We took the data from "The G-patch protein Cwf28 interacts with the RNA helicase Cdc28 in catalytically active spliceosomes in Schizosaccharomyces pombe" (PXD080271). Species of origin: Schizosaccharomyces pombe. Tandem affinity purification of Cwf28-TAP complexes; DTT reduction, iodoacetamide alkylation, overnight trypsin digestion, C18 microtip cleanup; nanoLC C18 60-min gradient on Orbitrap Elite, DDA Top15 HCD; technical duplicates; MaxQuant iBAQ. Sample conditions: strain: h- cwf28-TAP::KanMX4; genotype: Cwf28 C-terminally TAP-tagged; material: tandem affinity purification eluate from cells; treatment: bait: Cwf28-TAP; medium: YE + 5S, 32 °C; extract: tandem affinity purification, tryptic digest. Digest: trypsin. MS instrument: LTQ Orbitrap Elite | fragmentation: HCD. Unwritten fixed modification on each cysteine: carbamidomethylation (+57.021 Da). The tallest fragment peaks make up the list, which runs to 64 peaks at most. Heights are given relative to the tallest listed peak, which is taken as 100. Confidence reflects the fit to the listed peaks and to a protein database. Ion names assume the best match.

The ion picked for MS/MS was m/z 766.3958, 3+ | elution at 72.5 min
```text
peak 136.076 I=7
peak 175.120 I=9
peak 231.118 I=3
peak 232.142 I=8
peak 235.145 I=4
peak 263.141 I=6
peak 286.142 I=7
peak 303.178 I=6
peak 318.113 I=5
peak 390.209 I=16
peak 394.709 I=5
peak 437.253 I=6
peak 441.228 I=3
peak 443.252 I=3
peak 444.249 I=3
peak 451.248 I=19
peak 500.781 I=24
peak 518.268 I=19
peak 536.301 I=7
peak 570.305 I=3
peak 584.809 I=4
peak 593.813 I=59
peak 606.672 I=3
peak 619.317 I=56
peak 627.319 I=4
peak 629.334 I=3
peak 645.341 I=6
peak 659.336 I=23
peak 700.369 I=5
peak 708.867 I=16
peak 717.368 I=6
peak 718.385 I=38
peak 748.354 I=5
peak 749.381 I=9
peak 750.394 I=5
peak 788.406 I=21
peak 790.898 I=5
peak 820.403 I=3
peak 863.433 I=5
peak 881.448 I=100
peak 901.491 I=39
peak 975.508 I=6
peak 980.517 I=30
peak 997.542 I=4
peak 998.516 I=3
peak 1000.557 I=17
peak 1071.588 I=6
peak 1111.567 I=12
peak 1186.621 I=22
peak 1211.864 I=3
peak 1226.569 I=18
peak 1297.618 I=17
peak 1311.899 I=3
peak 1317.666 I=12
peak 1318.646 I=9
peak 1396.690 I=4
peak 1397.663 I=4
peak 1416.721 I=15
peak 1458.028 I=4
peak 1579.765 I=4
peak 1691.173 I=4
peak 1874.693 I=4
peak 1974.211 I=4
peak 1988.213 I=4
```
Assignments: 175.120: y1 +R, 232.142: y2 +G, 303.178: y3 +A, 390.209: y4 +S, 518.268: y5 +Q, 619.317: y6 +T, 718.385: y7 +V, 881.448: y8 +Y, 441.228: y8^2+, 980.517: y9 +V, 1111.567: y10 +M, 1226.569: y11 +D, 1297.618: y12 +A, 1396.690: y13 +V, 570.305: b5, 717.368: b6 +F, 788.406: b7 +A, 394.709: b7^2+, 901.491: b8 +L, 451.248: b8^2+, 1000.557: b9 +V, 500.781: b9^2+, 1071.588: b10 +A, 536.301: b10^2+, 1186.621: b11 +D, 593.813: b11^2+, 1317.666: b12 +M, 659.336: b12^2+, 1416.721: b13 +V, 708.867: b13^2+, 700.369: y7-H2O, 863.433: y8-H2O, 584.809: b11-H2O^2+, 231.118: internal MV, 235.145: internal VY-CO, 263.141: internal VY, 286.142: internal LDG, 318.113: internal ADM, 136.076: immonium Y
Candidate: QRLDGFALVADMVYVTQSAGR [near certain, 99%]
Modified residues: none; Share of listed intensity explained: 86%; Cleavages seen: 16 of 20; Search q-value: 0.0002; Species: Schizosaccharomyces pombe; Order taken from the database: Q1-G5